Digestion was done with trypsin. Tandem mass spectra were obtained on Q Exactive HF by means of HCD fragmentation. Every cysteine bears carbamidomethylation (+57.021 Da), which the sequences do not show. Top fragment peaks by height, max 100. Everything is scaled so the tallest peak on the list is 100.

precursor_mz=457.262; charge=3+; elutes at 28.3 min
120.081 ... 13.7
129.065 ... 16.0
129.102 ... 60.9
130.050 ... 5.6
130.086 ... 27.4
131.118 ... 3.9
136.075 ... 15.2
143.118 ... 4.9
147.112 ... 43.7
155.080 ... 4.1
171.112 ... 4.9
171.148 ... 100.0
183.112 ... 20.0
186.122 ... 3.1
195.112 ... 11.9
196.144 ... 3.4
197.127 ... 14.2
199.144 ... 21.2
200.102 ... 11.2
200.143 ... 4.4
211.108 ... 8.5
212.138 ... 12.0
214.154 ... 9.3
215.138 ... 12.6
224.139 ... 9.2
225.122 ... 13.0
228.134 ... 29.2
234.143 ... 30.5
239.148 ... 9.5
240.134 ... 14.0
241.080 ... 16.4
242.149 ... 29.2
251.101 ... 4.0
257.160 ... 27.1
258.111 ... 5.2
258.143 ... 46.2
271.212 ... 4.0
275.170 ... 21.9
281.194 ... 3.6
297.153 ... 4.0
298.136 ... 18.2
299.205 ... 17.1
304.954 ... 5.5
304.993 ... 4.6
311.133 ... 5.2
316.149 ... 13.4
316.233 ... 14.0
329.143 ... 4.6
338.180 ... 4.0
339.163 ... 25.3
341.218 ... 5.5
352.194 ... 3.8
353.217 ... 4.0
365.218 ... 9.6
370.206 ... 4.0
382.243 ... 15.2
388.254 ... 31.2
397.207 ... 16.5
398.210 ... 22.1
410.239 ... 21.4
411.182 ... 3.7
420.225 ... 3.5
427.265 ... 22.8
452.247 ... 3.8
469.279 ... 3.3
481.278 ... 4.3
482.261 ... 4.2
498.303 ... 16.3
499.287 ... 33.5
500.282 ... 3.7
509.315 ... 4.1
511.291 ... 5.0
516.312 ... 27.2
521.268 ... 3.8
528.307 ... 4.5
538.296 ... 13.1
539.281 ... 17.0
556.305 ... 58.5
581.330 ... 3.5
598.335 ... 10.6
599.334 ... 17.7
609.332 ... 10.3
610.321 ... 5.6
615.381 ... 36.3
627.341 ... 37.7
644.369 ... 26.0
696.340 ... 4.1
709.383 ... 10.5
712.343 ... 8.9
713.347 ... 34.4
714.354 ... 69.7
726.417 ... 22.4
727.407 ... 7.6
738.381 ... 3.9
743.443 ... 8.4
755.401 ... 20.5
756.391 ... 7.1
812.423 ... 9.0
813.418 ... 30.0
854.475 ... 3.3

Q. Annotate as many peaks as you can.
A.
y1 147.11
y2 275.17
y3 388.25
y4 516.31
y5 615.38
y6 743.44
b2 186.12
b3 299.21
b4 427.27
b5 556.31
b6 627.34
b7 755.40
b8 854.48
y1-H2O 129.10
y1-NH3 130.09
y2-H2O 257.16
y2-NH3 258.14
y4-H2O 498.30
y4-NH3 499.29
y6-NH3 726.42
b3-H2O 281.19
b4-NH3 410.24
b5-H2O 538.30
b5-NH3 539.28
b6-H2O 609.33
b6-NH3 610.32
b7-NH3 738.38
a3 271.21
a5 528.31
a7 727.41
internal QEA-H2O 311.13
internal QEA 329.14
internal VQL 341.22
internal QLQ 370.21

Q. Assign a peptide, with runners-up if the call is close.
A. KGIQEAQVQLQK, high

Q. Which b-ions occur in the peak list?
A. b2, b3, b4, b5, b6, b7 and b8.

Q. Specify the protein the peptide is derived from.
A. Pyridoxal-dependent decarboxylase domain-containing protein 1 (Pdxdc1, Q99K01), residues 615 to 626.

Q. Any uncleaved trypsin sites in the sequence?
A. 1 left uncut: after K1.